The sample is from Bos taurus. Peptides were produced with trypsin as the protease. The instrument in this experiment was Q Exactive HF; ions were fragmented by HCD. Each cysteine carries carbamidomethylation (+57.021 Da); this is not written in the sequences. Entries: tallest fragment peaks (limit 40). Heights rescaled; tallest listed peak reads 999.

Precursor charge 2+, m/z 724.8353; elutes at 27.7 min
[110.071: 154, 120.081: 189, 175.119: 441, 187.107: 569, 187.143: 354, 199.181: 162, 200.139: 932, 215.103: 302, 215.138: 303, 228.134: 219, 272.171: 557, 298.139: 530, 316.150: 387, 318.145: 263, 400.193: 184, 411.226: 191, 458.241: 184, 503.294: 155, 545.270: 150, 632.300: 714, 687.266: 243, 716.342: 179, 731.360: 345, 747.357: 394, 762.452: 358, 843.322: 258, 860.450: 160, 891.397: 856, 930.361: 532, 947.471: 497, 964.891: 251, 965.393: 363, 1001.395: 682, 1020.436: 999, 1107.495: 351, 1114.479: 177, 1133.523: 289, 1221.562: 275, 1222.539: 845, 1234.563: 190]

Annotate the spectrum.
175.12 -> y1 | 272.17 -> y2 | 458.24 -> y4 | 545.27 -> y5 | 632.30 -> y6 | 731.36 -> y7 | 891.40 -> y8 | 1020.44 -> y9 | 1133.52 -> y10 | 1234.56 -> y11 | 215.10 -> b2 | 316.15 -> b3 | 298.14 -> b3-H2O | 411.23 -> b4-H2O | 187.11 -> a2 | 187.14 -> int. TL-CO | 215.14 -> int. TL

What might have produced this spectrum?
  DVTLECVSSGEPR: 0.99

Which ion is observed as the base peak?
m/z: 1020.436 | Ion: y9 | Description: the last 9 residues (ECVSSGEPR), charge 1+

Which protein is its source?
Basement membrane-specific heparan sulfate proteoglycan core protein (HSPG2, A0AAA9TDR0), residues 3140 to 3152.

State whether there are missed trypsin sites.
No missed cleavages.